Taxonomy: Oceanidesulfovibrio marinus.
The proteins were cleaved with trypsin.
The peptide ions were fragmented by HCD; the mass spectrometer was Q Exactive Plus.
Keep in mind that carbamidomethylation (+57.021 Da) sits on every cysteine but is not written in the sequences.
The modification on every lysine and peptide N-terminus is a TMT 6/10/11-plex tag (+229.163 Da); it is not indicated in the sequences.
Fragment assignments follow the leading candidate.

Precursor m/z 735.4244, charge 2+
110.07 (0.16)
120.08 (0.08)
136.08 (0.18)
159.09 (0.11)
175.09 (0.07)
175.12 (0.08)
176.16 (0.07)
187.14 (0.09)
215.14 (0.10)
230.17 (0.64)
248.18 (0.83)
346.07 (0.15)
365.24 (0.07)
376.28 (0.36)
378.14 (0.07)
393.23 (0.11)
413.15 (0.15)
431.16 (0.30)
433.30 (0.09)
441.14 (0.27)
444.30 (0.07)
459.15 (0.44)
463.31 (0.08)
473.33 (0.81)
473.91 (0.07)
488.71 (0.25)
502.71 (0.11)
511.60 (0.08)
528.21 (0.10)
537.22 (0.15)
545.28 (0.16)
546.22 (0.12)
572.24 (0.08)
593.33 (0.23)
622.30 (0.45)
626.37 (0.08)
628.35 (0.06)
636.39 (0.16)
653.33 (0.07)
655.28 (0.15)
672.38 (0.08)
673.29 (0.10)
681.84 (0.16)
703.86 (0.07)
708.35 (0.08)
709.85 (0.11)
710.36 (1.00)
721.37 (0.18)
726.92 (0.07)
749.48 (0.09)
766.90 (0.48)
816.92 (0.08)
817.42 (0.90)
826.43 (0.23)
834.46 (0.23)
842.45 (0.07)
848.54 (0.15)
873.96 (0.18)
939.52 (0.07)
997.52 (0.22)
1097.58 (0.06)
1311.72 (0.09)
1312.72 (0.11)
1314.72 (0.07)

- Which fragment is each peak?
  [(376.28, "y1 +K"), (473.33, "y2 +P"), (636.39, "y3 +Y"), (749.48, "y4 +L"), (848.54, "y5 +V"), (393.23, "b1 +Y"), (622.30, "b3 +ND"), (721.37, "b4 +V"), (834.46, "b5 +L"), (997.52, "b6 +Y"), (817.42, "b5-17"), (365.24, "a1"), (726.92, "precursor-17(2+)"), (136.08, "imm. Y"), (230.17, "cleaved tag")]

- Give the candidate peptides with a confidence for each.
  1) YNDVLYPK (very high)

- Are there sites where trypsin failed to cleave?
  No site was missed.

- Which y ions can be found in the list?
  y1, y2, y3, y4 and y5.